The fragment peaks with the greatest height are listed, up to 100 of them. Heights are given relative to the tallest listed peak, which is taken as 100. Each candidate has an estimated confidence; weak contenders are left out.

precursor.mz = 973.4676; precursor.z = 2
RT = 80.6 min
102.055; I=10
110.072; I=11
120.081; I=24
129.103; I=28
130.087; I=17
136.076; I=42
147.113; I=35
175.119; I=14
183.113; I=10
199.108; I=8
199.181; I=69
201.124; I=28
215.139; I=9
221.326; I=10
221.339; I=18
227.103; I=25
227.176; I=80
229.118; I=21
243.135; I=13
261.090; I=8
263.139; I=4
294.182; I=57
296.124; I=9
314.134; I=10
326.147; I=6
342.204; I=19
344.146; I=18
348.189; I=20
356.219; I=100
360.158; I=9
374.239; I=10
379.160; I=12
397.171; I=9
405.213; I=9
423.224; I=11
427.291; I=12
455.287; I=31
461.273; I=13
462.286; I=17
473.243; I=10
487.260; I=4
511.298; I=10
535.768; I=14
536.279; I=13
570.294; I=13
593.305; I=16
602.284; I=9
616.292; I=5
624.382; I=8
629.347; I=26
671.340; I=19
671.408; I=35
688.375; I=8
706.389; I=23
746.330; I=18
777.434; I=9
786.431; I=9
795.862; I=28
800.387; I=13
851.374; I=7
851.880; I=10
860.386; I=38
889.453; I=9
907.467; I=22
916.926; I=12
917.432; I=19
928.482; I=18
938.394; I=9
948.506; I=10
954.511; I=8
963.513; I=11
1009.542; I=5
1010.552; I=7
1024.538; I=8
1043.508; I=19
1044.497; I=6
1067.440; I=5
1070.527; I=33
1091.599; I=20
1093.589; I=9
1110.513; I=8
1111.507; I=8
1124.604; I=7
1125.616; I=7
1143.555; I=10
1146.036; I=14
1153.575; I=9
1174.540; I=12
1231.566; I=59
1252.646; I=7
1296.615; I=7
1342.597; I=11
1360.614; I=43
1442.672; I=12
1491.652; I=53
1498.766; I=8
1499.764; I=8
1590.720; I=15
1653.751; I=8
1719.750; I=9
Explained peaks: y1 = 147.113; y2 = 294.182; y3 = 423.224; y4 = 570.294; y5 = 671.340; y6 = 800.387; y7 = 928.482; y8 = 1043.508; y9 = 1174.540; y10 = 1231.566; y10^2 = 616.292; y11 = 1360.614; y12 = 1491.652; y12^2 = 746.330; y13 = 1590.720; y13^2 = 795.862; y14 = 1719.750; y14^2 = 860.386; y15^2 = 916.926; b2 = 227.176; b3 = 356.219; b4 = 455.287; y1-18 = 129.103; y1-17 = 130.087; y3-18 = 405.213; y11-18 = 1342.597; y14-18^2 = 851.374; y14-17^2 = 851.880; a2 = 199.181; a4 = 427.291; internal-EV-28 = 201.124; internal-LE-28 = 215.139; internal-EV = 229.118; internal-LE = 243.135; internal-ME = 261.090; internal-LEV = 342.204; internal-EVM = 360.158; internal-LEVM = 473.243; immonium E = 102.055; immonium F = 120.081; y15^2 13C = 917.432
Candidates: {"LLEVMEGMDKETFEFK": "99%"}
Theoretical neutral mass: 1944.9213 Da; Precursor error: -0.3 ppm; Explained intensity: 58%; Backbone bonds with an ion: 15 of 15; Protein: E3 ubiquitin-protein ligase HECTD3 (HECTD3, Q5T447); Organism: Homo sapiens; Order not shown by the fragments: none

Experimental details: Origin (species): Homo sapiens. Digestion of the proteins employed trypsin. Note that fragmentation was by HCD.